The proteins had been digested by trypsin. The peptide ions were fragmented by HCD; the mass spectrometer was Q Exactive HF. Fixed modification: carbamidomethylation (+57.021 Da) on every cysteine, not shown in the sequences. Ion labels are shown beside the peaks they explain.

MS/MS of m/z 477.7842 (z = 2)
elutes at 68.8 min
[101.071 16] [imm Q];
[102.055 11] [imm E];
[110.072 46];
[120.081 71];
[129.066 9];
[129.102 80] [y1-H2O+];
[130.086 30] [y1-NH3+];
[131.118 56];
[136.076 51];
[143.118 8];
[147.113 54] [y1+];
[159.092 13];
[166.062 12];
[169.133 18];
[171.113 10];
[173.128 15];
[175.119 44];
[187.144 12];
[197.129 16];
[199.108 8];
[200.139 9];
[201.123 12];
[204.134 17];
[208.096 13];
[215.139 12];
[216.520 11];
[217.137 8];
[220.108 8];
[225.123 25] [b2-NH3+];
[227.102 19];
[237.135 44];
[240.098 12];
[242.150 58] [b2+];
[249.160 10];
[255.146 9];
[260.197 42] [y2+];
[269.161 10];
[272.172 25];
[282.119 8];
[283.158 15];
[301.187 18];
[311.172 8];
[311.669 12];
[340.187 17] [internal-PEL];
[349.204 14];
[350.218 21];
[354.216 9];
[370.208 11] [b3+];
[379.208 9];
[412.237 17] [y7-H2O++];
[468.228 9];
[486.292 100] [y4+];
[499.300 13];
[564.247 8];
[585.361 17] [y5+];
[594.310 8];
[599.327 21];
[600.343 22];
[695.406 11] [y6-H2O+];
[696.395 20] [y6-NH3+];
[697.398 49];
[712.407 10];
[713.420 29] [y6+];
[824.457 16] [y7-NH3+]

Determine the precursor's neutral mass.
953.554 Da, where the mass equals 2 times (m/z − 1.00728).

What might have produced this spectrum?
LQQVPELK
Confidence: 0.99

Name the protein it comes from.
TBC1 domain family member 17 (TBC1D17, Q9HA65), residues 296 to 303.

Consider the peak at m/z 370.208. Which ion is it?
The peak at m/z 370.208 comes from b3+, that is, the first 3 residues (LQQ), charge 1+.

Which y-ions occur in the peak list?
y1, y2, y4, y5 and y6.